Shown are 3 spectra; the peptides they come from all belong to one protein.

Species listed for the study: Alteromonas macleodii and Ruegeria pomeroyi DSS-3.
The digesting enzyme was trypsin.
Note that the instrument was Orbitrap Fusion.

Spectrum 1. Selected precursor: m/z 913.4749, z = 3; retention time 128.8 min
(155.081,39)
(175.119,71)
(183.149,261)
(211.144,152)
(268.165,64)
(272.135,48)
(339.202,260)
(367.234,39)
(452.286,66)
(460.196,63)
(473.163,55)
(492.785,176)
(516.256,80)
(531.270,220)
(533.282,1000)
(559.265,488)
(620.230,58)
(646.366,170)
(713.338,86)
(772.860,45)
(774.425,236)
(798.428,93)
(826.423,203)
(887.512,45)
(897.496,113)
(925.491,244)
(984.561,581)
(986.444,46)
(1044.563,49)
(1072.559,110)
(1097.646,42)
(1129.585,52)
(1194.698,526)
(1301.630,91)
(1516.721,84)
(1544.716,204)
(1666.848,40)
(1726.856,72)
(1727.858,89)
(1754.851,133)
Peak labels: 175.119 is y1; 533.282 is y4; 646.366 is y5; 774.425 is y6; 887.512 is y7; 984.561 is y8; 492.785 is y8 2+; 1097.646 is y9; 1194.698 is y10; 1666.848 is y15; 272.135 is b2; 460.196 is b4; 559.265 is b5; 713.338 is b7; 826.423 is b8; 925.491 is b9; 1072.559 is b10; 1129.585 is b11; 1301.630 is b13; 1544.716 is b15; 772.860 is b15 2+; 1754.851 is b17; 516.256 is y4-NH3; 531.270 is a5; 798.428 is a8; 897.496 is a9; 1044.563 is a10; 1516.721 is a15; 1726.856 is a17; 155.081 is int PG; 183.149 is int PL-CO; 211.144 is int PL; 268.165 is int PGI; 339.202 is int PIQ; 367.234 is int VPGI; 452.286 is int LPIQ; 1727.858 is a17 iso1
Peptide matches:
- RDGMVPGIVFGGDNEPLPIQIPFNR: 99%

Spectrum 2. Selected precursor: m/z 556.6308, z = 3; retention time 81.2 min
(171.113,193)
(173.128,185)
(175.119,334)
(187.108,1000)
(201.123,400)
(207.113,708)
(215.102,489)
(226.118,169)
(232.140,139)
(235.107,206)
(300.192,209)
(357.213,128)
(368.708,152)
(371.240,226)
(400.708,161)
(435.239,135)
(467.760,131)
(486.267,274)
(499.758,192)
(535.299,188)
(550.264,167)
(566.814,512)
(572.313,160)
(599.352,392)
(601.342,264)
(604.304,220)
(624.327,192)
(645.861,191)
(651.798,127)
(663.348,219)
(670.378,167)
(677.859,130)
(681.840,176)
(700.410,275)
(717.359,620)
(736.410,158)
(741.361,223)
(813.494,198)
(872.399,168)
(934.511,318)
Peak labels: 175.119 is y1; 435.239 is y3; 550.264 is y4; 663.348 is y5; 400.708 is y6 2+; 499.758 is y8 2+; 677.859 is y11 2+; 215.102 is b2; 670.378 is b6; 371.240 is y3-CH4SO; 486.267 is y4-CH4SO; 599.352 is y5-CH4SO; 736.410 is y6-CH4SO; 368.708 is y6-CH4SO 2+; 934.511 is y8-CH4SO; 467.760 is y8-CH4SO 2+; 645.861 is y11-CH4SO 2+; 187.108 is a2; 535.299 is prec-CH4SO 3+; 357.213 is int KDL
Peptide matches:
- DVVKDLPTHLDLM(ox)R: 99%

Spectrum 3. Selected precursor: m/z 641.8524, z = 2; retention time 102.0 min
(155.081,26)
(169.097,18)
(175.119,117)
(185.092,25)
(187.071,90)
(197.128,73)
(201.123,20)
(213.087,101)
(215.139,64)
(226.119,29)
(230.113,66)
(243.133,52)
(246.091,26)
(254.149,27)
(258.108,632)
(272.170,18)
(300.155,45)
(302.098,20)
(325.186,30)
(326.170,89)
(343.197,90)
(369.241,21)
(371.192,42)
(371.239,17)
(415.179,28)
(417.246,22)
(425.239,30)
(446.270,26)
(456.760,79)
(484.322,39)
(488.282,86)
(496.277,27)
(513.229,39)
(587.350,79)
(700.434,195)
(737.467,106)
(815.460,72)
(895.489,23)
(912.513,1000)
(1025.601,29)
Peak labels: 175.119 is y1; 417.246 is y3; 488.282 is y4; 587.350 is y5; 700.434 is y6; 815.460 is y7; 912.513 is y8; 456.760 is y8 2+; 1025.601 is y9; 258.108 is b3; 371.192 is b4; 895.489 is y8-NH3; 230.113 is a3; 343.197 is a4; 185.092 is int PD-CO; 187.071 is int GE; 213.087 is int PD; 215.139 is int EI-CO; 243.133 is int EI; 300.155 is int GEI; 326.170 is int IPD; 425.239 is int PDLV; 496.277 is int PDLVA
Peptide matches:
- AGEIPDLVALER: 99%

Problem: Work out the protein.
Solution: Large ribosomal subunit protein bL25 (rplY, Q5LV90, Ruegeria pomeroyi).

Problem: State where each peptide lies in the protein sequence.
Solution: AGEIPDLVALER (2-13), RDGMVPGIVFGGDNEPLPIQIPFNR (26-50), DVVKDLPTHLDLMR (85-98).

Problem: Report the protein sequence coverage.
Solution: 51 of 207 amino acid residues (25%).